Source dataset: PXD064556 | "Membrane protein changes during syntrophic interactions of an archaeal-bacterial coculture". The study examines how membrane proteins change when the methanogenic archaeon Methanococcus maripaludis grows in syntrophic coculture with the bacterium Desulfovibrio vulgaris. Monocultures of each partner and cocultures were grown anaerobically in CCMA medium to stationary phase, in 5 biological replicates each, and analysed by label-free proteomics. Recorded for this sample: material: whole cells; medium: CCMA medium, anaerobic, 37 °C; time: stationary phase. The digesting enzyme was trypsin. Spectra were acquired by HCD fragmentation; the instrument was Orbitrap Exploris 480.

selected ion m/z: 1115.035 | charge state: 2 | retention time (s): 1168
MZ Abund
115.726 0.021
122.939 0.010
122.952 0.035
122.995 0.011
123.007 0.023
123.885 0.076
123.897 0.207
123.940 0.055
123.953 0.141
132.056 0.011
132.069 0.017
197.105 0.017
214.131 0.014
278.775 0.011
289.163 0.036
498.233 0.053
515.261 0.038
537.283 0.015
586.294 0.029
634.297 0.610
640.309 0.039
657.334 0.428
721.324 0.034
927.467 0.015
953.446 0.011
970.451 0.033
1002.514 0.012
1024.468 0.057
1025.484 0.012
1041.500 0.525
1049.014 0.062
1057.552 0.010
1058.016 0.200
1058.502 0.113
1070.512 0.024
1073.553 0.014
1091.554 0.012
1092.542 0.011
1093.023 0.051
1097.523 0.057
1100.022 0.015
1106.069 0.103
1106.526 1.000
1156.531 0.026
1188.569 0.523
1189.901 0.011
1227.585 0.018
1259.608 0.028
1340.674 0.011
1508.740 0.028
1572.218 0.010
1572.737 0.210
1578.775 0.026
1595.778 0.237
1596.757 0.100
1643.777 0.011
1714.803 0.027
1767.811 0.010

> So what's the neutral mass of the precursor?
The calculation (m/z − 1.00728) × 2 returns 2228.055 Da.

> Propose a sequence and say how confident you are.
GRFTGDSPALADAPTDAAPERN
Posterior probability: 99%

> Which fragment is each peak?
b2-17 at 197.11 | b2 at 214.13 | y2 at 289.16 | y4-17 at 498.23 | y4 at 515.26 | b11(2+) at 537.28 | y5 at 586.29 | b6 at 634.30 | y6-17 at 640.31 | y6 at 657.33 | b7 at 721.32 | y9-17 at 953.45 | y9 at 970.45 | b10 at 1002.51 | y10-17 at 1024.47 | y10 at 1041.50 | b21(2+) at 1049.01 | b11 at 1073.55 | precursor-17(2+) at 1106.53 | y11 at 1156.53 | b12 at 1188.57 | b13 at 1259.61 | y15 at 1508.74 | b16 at 1572.74 | y16 at 1595.78 | b17 at 1643.78 | b18 at 1714.80 | y18 at 1767.81